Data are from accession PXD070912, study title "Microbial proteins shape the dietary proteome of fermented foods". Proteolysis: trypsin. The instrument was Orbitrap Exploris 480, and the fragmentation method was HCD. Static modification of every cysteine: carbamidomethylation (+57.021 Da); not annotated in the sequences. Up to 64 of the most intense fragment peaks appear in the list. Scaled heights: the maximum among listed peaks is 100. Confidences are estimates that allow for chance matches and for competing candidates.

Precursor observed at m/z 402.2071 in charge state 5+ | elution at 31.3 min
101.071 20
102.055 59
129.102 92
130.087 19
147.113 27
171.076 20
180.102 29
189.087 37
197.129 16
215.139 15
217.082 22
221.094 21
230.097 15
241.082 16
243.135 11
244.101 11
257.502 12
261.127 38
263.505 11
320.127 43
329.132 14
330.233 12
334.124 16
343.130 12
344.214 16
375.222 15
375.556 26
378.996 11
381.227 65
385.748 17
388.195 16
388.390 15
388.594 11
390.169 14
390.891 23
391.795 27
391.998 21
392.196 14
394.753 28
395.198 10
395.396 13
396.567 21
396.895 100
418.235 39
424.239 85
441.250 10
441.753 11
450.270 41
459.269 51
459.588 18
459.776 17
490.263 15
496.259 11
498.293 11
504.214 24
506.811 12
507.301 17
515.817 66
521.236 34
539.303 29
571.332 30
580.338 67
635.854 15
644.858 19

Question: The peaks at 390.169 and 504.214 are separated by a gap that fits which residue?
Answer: The separation is 114.045, consistent with asparagine (N) at residue mass 114.043.

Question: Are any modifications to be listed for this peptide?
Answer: Yes. The peptide carries the following: oxidation on M2.

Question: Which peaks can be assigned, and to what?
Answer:
  129.102 y1-18
  580.338 y9^2
  515.817 y8^2
  102.055 Imm-E
  450.270 y7-18^2
  261.127 b2
  571.332 y9-18^2
  394.753 y6^2
  147.113 y1
  504.214 b4
  101.071 Imm-Q
  130.087 y1-17
  644.858 y10^2
  385.748 y6-18^2
  507.301 y8-17^2
  344.214 y8^3
  197.129 b2-64
  635.854 y10-18^2
  390.169 b3
  330.233 y5^2
  506.811 y8-18^2
  263.505 y6^3

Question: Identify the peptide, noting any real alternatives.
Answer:
1. IM[Oxidation]ENQSEELEEKQKKK, probability 0.99

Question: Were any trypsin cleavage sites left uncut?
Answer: The number of missed sites is 3: after K12, K14 and K15.